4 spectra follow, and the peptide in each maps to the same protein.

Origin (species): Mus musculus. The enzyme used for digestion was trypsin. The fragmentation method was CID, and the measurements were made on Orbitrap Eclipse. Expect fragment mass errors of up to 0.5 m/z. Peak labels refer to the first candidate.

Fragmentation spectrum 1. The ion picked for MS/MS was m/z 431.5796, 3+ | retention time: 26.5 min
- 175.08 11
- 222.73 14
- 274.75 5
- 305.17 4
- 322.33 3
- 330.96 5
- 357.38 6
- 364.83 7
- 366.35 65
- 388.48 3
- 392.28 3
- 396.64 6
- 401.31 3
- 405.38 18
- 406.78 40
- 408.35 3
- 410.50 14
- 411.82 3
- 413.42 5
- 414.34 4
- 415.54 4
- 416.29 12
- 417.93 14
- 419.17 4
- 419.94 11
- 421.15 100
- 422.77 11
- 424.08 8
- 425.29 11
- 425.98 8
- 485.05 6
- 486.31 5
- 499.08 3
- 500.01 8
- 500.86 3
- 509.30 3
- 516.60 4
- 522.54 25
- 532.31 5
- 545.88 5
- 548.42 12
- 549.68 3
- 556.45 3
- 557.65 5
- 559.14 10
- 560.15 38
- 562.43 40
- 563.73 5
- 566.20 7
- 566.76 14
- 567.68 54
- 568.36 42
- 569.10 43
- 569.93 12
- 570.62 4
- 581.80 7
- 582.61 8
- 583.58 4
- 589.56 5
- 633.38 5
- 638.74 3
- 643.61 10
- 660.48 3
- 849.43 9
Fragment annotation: 175.08: y1; 222.73: y3 2+; 366.35: y6 2+; 405.38: a1; 416.29: b5-H2O 2+; 425.29: b5 2+; 560.15: b7 2+; 562.43: b2; 633.38: b3; 660.48: y5; 849.43: b5
Sequences that fit:
* [+304.2071]-QEASELRR, 0.98

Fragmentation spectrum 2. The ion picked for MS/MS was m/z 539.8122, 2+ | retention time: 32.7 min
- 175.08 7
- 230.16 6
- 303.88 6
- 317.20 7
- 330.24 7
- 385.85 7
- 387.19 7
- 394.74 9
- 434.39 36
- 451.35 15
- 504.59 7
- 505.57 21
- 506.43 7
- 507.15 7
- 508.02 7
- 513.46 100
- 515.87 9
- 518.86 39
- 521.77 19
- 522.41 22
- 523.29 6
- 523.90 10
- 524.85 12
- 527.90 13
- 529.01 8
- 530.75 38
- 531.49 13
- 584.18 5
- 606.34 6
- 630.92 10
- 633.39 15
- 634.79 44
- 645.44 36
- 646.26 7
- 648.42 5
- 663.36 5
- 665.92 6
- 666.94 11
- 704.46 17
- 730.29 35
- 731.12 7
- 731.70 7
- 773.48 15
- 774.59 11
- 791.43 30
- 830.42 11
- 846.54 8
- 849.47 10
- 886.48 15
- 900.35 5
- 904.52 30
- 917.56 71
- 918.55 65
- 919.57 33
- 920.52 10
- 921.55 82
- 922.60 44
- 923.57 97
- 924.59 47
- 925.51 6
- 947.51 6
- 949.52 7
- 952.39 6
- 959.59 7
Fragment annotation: 175.08: y1; 434.39: b1; 530.75: parent-H2O 2+; 633.39: b3; 645.44: y6; 646.26: y6 iso1; 704.46: b4; 773.48: b5-H2O; 791.43: b5; 886.48: b6-H2O; 904.52: b6
Sequences that fit:
* [+304.2071]-EAQASLR, 0.98

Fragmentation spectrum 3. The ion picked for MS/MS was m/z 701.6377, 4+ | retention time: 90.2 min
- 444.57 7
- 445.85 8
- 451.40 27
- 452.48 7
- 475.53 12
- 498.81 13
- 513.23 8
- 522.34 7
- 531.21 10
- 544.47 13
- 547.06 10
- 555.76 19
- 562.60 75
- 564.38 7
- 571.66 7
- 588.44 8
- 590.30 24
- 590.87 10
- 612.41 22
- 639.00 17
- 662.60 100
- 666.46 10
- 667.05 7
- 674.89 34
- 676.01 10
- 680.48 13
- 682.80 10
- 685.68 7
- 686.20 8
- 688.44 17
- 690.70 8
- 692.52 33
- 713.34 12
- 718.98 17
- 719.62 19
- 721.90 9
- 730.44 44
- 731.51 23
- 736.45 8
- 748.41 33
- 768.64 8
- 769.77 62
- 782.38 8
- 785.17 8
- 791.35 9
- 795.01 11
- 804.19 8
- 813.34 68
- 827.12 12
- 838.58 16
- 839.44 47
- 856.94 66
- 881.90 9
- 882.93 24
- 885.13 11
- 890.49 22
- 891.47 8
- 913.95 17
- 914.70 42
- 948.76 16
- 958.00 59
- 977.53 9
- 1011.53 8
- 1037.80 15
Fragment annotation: 451.40: y1; 452.48: y1 iso1; 475.53: b2; 544.47: b3-H2O; 562.60: b3; 588.44: y2; 639.00: y15 3+; 662.60: y9 2+; 692.52: y16 3+; 718.98: y10 2+; 730.44: b5; 731.51: b5 iso1; 748.41: y18 3+; 769.77: y11 2+; 791.35: b13 2+; 813.34: y12 2+; 856.94: y13 2+; 890.49: b6; 891.47: b6 iso1; 913.95: y14 2+; 958.00: y15 2+; 977.53: b7; 1037.80: y16 2+
Sequences that fit:
* [+304.2071]-GLSPAC[+57.0215]SDSSTLTLIHSALHK[+304.2071], 0.99

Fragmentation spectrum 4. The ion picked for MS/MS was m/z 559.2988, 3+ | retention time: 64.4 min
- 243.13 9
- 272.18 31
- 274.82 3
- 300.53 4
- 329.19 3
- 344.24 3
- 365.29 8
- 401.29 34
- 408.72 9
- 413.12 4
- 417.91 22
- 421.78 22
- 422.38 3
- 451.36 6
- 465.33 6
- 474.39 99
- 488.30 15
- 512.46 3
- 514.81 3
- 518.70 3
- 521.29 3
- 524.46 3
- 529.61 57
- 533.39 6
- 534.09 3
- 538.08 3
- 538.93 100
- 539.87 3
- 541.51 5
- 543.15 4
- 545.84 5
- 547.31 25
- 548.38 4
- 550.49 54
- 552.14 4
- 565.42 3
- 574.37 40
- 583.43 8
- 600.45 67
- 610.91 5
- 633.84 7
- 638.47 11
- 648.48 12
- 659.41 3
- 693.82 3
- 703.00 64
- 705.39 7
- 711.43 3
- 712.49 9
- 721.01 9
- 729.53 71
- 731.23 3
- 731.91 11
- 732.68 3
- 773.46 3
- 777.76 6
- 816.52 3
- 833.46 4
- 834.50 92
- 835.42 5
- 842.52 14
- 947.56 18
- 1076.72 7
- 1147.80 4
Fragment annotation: 272.18: y2; 365.29: y6 2+; 401.29: y3; 417.91: b5 2+; 421.78: y7 2+; 474.39: b6 2+; 514.81: y9 2+; 538.93: b7 2+; 547.31: b2; 548.38: b2 iso1; 574.37: b8 2+; 583.43: y5-NH3; 600.45: y5; 638.47: b9 2+; 648.48: b3; 703.00: b10 2+; 705.39: b4; 729.53: y6; 816.52: b5-H2O; 834.50: b5; 835.42: b5 iso1; 842.52: y7; 947.56: b6; 1076.72: b7; 1147.80: b8
Sequences that fit:
* [+304.2071]-LETGELEAQEPR, 0.99

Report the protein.
Rootletin (Crocc, Q8CJ40).